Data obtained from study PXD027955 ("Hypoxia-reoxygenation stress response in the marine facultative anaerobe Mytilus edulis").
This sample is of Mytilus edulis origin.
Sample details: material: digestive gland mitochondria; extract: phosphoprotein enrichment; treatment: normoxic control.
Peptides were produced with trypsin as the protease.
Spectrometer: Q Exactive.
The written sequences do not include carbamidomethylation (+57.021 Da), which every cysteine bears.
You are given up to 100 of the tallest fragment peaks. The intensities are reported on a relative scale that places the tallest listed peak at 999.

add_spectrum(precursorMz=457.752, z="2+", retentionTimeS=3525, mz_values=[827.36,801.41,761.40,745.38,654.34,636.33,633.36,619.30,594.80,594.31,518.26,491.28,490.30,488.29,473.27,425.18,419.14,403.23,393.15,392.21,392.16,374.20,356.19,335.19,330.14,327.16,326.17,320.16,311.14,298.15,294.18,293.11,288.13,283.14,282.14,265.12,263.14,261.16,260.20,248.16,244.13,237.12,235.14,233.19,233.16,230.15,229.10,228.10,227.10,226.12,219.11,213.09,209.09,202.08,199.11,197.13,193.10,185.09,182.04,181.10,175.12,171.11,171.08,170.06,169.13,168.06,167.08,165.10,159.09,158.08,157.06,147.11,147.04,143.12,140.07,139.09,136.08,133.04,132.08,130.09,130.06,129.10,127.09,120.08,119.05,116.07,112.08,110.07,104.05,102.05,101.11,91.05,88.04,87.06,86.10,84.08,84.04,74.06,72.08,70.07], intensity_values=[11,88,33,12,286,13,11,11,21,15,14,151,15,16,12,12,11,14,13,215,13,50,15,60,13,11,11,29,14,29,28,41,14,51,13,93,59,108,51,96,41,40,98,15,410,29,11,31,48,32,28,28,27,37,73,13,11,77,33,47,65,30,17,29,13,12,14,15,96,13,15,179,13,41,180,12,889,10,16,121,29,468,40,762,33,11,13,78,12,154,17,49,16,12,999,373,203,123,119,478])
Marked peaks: 147.11 is y1; 248.16 is y2; 335.19 is y3; 392.21 is y4; 491.28 is y5; 654.34 is y6; 801.41 is y7; 261.16 is b2; 129.10 is y1-H2O; 130.09 is y1-NH3; 230.15 is y2-H2O; 374.20 is y4-H2O; 473.27 is y5-H2O; 636.33 is y6-H2O; 233.16 is a2; 226.12 is internal VGS-H2O; 235.14 is internal YV-CO; 244.13 is internal VGS; 263.14 is internal YV; 283.14 is internal FY-CO; 311.14 is internal FY; 320.16 is internal YVG; 72.08 is immonium V; 74.06 is immonium T; 84.08 is immonium K-NH3; 86.10 is immonium L/I; 101.11 is immonium K; 120.08 is immonium F; 136.08 is immonium Y
Best candidate: LFYVGSTK
Probability: 0.99
Other candidates: none
Mods: none | Chemical formula: C44H67N9O12 | Calculated monoisotopic mass: 913.4909 Da | Share of listed intensity explained: 68% | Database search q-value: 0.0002 | Protein match: SLC7A5 (MEDL_9113, A0A8S3QBM8) | Position in protein: 803-810 | Measured neutral mass: 913.489 Da | Order taken from the database: none